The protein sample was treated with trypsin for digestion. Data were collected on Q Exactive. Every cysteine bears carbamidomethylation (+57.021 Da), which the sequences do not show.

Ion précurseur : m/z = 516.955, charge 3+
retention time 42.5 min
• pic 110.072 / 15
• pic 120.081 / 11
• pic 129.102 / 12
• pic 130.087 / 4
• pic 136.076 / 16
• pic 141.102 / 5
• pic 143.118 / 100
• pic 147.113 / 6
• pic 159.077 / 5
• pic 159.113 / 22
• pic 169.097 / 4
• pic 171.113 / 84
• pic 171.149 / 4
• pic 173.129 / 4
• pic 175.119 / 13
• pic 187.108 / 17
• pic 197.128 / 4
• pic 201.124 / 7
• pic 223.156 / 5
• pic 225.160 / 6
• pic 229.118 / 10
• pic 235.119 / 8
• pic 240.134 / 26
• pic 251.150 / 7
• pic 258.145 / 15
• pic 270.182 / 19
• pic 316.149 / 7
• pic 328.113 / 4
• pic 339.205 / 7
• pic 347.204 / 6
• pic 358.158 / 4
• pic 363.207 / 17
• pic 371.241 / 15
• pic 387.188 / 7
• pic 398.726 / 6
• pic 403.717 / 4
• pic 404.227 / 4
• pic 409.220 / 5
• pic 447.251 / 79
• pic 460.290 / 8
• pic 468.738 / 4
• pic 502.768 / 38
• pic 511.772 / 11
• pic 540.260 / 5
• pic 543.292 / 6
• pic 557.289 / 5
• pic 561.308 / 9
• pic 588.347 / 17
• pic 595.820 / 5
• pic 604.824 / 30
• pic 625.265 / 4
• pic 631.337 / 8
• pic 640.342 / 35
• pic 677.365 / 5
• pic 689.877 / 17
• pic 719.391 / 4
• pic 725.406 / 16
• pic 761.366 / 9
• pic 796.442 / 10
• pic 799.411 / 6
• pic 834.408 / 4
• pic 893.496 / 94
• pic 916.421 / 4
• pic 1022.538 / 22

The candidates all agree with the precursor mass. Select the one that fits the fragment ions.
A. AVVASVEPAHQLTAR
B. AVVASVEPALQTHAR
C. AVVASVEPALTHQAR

The answer is A.

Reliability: confident
Labelled peaks: {"175.119": "y1", "347.204": "y3", "460.290": "y4", "588.347": "y5", "725.406": "y6", "363.207": "y6 2+", "796.442": "y7", "398.726": "y7 2+", "893.496": "y8", "447.251": "y8 2+", "1022.538": "y9", "511.772": "y9 2+", "561.308": "y10 2+", "604.824": "y11 2+", "640.342": "y12 2+", "689.877": "y13 2+", "171.113": "b2", "270.182": "b3", "502.768": "y9-H2O 2+", "595.820": "y11-H2O 2+", "631.337": "y12-H2O 2+", "143.118": "a2", "141.102": "internal PA-CO", "159.077": "internal AS", "159.113": "internal SV-CO", "169.097": "internal PA", "187.108": "internal SV", "201.124": "internal VE-CO", "229.118": "internal VE", "240.134": "internal VAS-H2O", "258.145": "internal VAS", "316.149": "internal SVE", "387.188": "internal ASVE", "110.072": "immonium H"}